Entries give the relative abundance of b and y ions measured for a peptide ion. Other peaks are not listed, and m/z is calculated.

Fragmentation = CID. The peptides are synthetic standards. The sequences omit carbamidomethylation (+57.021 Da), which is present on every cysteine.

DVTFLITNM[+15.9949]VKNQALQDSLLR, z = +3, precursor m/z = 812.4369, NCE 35
1591.815 <1> [b14+] 1520.778 <2> [b13+] 1392.719 <3> [b12+] 1278.676 <3> [b11+]
1160.638 <2> [y20++] 1157.627 <3> [y10+] 1150.581 <10> [b10+] 1131.096 <25> [b20++]
1111.104 <4> [y19++] 1074.554 <18> [b19++] 1060.580 <6> [y18++] 1051.513 <5> [b9+]
1043.584 <3> [y9+] 1018.012 <13> [b18++] 987.046 <10> [y17++] 974.496 <10> [b17++]
930.504 <21> [y16++] 916.982 <21> [b16++] 915.526 <16> [y8+] 904.477 <4> [b8+]
873.962 <12> [y15++] 852.953 <19> [b15++] 844.489 <40> [y7+] 823.438 <5> [y14++]
796.411 <100> [b14++] 790.435 <16> [b7+] 766.417 <5> [y13++] 760.893 <39> [b13++]
731.405 <37> [y6+] 696.863 <5> [b12++] 692.899 <4> [y12++] 689.387 <10> [b6+]
643.365 <7> [y11++] 639.842 <3> [b11++] 603.346 <20> [y5+] 576.303 <5> [b5+]
522.296 <1> [y9++] 488.319 <8> [y4+] 463.219 <2> [b4+] 458.267 <2> [y8++]
422.748 <1> [y7++] 401.287 <5> [y3+] 366.206 <2> [y6++] 288.203 <7> [y2+]

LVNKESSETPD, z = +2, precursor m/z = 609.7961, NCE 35
1006.432 <25> [y9+] 988.495 <100> [b9+] 892.389 <4> [y8+] 887.447 <47> [b8+]
764.294 <3> [y7+] 758.404 <4> [b7+] 671.372 <15> [b6+] 635.252 <3> [y6+]
584.340 <5> [b5+] 553.254 <2> [y10++] 548.220 <8> [y5+] 543.277 <4> [b10++]
503.720 <3> [y9++] 494.751 <4> [b9++] 461.188 <2> [y4+] 455.298 <3> [b4+]
332.145 <28> [y3+] 327.203 <2> [b3+] 231.098 <51> [y2+] 213.160 <4> [b2+]

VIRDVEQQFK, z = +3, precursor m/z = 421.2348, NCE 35
778.409 <1> [y6+] 712.399 <16> [b6+] 679.341 <18> [y5+] 583.356 <22> [b5+]
581.814 <90> [y9++] 558.296 <7> [b9++] 550.298 <51> [y4+] 525.272 <100> [y8++]
484.288 <23> [b4+] 389.708 <6> [y6++] 369.261 <5> [b3+] 356.703 <37> [b6++]
340.174 <5> [y5++] 294.181 <11> [y2+] 292.182 <9> [b5++] 275.653 <7> [y4++]
242.648 <12> [b4++] 213.160 <11> [b2+] 185.134 <27> [b3++] 147.113 <5> [y1+]